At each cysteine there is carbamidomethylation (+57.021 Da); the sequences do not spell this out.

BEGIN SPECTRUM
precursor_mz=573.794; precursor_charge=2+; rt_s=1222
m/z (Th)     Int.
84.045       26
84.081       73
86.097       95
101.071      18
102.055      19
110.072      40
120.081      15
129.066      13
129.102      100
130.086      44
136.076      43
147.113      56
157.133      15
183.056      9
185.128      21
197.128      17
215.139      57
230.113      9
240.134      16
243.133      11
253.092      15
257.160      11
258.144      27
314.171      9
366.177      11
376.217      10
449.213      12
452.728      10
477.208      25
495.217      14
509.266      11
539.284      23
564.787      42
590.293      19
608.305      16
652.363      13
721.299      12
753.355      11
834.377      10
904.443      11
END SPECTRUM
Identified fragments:
147.113 → y1 +K
376.217 → y3 +TQ
539.284 → y4 +Y
652.363 → y5 +I
904.443 → y7 +DH
452.728 → y7++
509.266 → y8++ +I
243.133 → b2 +EI
495.217 → b4 +DH
608.305 → b5 +I
129.102 → y1-H2O
130.086 → y1-NH3
257.160 → y2-H2O
258.144 → y2-NH3
477.208 → b4-H2O
590.293 → b5-H2O
753.355 → b6-H2O
102.055 → a1
215.139 → a2
564.787 → precursor-H2O++
230.113 → internal TQ
253.092 → internal DH
366.177 → internal IDH
84.045 → immonium E-H2O
84.081 → immonium K-NH3
86.097 → immonium L/I
101.071 → immonium Q
110.072 → immonium H
136.076 → immonium Y
Call: EIDHIYTQK
Probability correct: 0.99
Could also be: none found
Formula: C51H79N13O17
Neutral mass: 1145.573 Da
Stretches of unproven order: D3-H4, T7-Q8

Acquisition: organism=Homo sapiens. Experimental condition: strain: LoVo. Peptides were generated by digestion with trypsin. Precursors were fragmented using HCD.